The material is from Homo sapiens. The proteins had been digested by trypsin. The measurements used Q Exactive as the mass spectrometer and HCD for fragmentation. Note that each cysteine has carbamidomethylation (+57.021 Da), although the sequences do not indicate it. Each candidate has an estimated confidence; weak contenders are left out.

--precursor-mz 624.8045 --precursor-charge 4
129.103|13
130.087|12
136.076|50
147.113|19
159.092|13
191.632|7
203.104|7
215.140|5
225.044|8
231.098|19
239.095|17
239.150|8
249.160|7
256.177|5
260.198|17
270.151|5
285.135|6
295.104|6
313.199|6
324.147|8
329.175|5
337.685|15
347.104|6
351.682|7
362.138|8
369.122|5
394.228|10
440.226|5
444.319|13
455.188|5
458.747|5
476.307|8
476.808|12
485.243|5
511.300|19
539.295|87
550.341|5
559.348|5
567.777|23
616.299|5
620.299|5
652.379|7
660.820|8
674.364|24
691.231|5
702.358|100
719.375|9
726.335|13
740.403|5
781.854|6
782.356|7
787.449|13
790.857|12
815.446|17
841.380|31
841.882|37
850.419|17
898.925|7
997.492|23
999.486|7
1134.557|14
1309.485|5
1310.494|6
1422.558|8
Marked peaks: 147.113 y1 +K | 260.198 y2 +I | 444.319 y4 +AL | 559.348 y5 +D | 719.375 y6 +C | 850.419 y7 +M | 997.492 y8 +F | 1134.557 y9 +H | 567.777 y9++ | 660.820 y10++ +W | 726.335 y11++ +M | 790.857 y12++ +Q[+0.9840] | 841.380 y13++ +T | 256.177 b2 +VR | 313.199 b3 +G | 539.295 b5 +PE | 270.151 b5++ | 702.358 b6 +Y | 351.682 b6++ | 815.446 b7 +L | 458.747 b8++ +T | 129.103 y1-H2O | 130.087 y1-NH3 | 781.854 y12-H2O++ | 782.356 y12-NH3++ | 239.150 b2-NH3 | 511.300 a5 | 674.364 a6 | 787.449 a7 | 620.299 precursor-H2O++++ | 203.104 internal-TQ[+0.9840]-CO | 215.140 internal-LT | 231.098 internal-TQ[+0.9840] | 285.135 internal-HF | 324.147 internal-WH | 347.104 internal-CDA | 362.138 internal-TQ[+0.9840]M | 440.226 internal-RGPE | 455.188 internal-MWH | 136.076 imm Y | 159.092 imm W | 841.882 y13++ isotope
Putative peptide: VRGPEYLTQ[+0.9840]MWHFMCDALIK (prob. 0.99)
Modified residues: deamidation on Q9
Molecular formula: C113H170N28O30S3
Intensity explained: 81%
Protein's organism: Homo sapiens
Observed mass: 2495.189 Da